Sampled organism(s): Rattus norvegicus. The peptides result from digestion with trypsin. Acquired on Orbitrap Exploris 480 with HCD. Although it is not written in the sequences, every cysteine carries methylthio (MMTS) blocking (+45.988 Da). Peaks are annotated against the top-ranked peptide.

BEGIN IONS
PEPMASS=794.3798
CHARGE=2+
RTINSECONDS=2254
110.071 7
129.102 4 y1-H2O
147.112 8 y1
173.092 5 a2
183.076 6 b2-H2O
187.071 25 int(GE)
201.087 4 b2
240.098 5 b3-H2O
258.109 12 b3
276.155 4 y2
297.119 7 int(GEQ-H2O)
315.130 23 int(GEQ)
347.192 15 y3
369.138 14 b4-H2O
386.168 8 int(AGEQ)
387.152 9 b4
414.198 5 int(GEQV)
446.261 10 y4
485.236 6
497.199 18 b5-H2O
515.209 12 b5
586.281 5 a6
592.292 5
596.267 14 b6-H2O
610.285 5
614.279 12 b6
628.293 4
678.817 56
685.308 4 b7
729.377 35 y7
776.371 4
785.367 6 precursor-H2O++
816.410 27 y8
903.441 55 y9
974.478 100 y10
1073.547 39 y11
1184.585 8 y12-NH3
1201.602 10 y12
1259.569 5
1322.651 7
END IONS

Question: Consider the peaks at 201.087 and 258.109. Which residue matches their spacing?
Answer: The distance between the peaks is 57.022, which fits the residue mass of glycine (G), 57.021.

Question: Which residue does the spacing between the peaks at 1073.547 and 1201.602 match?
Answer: The peaks are 128.055 apart, matching glutamine (Q) with residue mass 128.059.

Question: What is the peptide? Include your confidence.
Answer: EAGEQVASSPADVAEK 99%

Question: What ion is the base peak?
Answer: Assignment for m/z 974.478: y10, i.e. the last 10 residues (ASSPADVAEK), charge 1+.

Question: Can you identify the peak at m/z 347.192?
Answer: Peak at m/z 347.192, assigned y3: the last 3 residues (AEK), charge 1+.